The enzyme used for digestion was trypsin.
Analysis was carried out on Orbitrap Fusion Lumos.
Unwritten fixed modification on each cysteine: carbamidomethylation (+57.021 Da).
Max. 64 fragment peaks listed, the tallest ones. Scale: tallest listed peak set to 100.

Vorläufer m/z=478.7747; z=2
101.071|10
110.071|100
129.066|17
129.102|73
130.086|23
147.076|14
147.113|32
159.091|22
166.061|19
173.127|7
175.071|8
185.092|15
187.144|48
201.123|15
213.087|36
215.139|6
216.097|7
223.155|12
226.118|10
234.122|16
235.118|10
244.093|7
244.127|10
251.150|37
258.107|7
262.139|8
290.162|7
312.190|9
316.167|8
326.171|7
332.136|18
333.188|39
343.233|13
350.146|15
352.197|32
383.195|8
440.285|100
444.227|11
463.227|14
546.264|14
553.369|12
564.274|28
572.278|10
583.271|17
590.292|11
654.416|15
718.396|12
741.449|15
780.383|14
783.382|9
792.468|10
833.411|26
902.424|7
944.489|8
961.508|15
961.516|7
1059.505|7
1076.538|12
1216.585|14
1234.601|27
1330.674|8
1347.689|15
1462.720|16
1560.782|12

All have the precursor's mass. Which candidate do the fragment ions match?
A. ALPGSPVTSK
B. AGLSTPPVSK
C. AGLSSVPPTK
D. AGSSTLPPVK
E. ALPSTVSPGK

Answer: D (AGSSTLPPVK).

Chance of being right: 0.99
Peaks accounted for: 101.071 = a2, 129.066 = b2, 129.102 = y1-H2O, 130.086 = y1-NH3, 147.113 = y1, 216.097 = b3, 312.190 = internal TLP, 343.233 = y3, 440.285 = y4, 553.369 = y5, 654.416 = y6, 741.449 = y7